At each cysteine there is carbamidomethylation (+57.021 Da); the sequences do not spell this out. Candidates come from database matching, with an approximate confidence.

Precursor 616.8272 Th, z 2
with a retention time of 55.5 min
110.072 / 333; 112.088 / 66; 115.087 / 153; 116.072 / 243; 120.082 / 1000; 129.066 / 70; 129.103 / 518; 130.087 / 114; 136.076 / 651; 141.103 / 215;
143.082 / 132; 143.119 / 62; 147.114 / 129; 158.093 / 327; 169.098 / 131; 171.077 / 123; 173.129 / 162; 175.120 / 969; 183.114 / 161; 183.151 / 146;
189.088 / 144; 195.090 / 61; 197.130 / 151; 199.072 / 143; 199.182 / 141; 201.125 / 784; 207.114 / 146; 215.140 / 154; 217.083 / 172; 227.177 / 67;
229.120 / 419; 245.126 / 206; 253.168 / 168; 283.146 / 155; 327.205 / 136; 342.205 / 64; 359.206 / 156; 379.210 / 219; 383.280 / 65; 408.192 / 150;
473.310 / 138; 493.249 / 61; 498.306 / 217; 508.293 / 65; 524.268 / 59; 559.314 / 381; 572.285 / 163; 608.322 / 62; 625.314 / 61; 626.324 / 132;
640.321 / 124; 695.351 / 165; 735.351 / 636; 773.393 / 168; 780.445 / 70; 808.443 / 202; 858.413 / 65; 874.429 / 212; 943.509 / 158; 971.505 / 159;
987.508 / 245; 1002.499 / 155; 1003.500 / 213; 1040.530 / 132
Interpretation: DLLRYFYSR, 99%
Formula: C58H85N15O15
Calculated mass: 1231.6350 Da
Precursor mass error: +4.0 ppm
Explained intensity: 56%
Bond coverage: 8 of 8
Protein: Galectin-3-binding protein (LGALS3BP, Q08380)
Taxon: Homo sapiens
Marked peaks: 175.120 (y1); 572.285 (y4); 735.351 (y5); 559.314 (y8(2+)); 229.120 (b2); 342.205 (b3); 498.306 (b4); 808.443 (b6); 971.505 (b7); 158.093 (y1-NH3); 245.126 (y2-NH3); 408.192 (y3-NH3); 874.429 (y6-NH3); 987.508 (y7-NH3); 1040.530 (b8-H2O); 201.125 (a2); 780.445 (a6); 943.509 (a7); 199.182 (int(LL-CO)); 227.177 (int(LL)); 383.280 (int(LLR)); 112.088 (R-NH3 immonium); 120.082 (F immonium); 136.076 (Y immonium)

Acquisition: Sample origin: Homo sapiens. The peptides result from digestion with trypsin. MS/MS fragmentation: HCD.